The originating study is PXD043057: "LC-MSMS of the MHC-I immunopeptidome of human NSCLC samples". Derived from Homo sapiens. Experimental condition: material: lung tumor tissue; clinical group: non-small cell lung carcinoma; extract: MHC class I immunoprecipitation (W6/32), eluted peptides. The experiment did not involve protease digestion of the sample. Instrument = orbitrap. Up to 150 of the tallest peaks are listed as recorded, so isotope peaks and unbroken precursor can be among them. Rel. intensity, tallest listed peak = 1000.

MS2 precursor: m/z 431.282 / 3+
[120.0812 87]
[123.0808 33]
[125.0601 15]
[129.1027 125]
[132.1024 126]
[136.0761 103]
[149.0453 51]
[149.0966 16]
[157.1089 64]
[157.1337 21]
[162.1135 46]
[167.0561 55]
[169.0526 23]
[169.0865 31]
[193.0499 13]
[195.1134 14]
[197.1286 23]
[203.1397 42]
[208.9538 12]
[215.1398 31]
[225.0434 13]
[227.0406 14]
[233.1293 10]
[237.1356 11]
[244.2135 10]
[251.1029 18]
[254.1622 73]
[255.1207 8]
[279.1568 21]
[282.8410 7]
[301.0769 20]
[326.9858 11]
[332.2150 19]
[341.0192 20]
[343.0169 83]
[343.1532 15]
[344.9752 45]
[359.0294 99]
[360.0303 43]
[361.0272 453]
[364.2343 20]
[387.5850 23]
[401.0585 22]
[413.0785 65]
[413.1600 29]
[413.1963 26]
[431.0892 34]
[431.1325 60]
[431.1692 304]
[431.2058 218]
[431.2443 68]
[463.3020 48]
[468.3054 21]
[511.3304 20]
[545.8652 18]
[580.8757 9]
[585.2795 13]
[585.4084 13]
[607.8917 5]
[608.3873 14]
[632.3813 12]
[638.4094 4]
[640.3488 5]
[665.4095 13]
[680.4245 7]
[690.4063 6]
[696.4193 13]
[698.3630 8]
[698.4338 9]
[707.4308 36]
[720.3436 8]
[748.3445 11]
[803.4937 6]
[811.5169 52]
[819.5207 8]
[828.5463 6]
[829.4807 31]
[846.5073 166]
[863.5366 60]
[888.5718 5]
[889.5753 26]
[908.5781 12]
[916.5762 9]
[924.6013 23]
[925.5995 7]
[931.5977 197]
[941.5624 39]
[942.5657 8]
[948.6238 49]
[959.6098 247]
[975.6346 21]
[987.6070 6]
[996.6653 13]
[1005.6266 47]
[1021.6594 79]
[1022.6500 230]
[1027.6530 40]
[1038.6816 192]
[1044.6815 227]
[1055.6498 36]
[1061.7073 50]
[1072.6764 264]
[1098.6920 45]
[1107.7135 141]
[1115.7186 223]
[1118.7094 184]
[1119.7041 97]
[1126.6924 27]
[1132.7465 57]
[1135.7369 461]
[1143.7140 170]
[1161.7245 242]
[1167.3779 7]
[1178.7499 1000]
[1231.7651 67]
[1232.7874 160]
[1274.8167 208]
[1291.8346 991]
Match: RPPLSRRLLAL
Confidence in the match: 99%
Also possible: none
Monoisotopic mass: 1290.8248 Da; Intensity explained: 33%; Cleavages seen: 7 of 10; Source protein: E3 ubiquitin-protein ligase RNF187 (RNF187, Q5TA31); Organism: Homo sapiens; Neutral mass: 1290.824 Da
Peak assignments:
132.1024 → y1
203.1397 → y2
237.1356 → b2-NH3
254.1622 → b2
511.3304 → y9-NH3++
580.8757 → b10++
585.4084 → y5
690.4063 → b6-NH3
707.4308 → b6
811.5169 → y7-NH3
828.5463 → y7
846.5073 → b7-NH3
863.5366 → b7
924.6013 → y8-NH3
925.5995 → y8-NH3 13C
1021.6594 → y9-NH3
1038.6816 → y9
1072.6764 → b9-NH3
1118.7094 → y10-NH3
1119.7041 → y10-NH3 13C
1135.7369 → y10
1143.7140 → b10-NH3
1291.8346 → precursor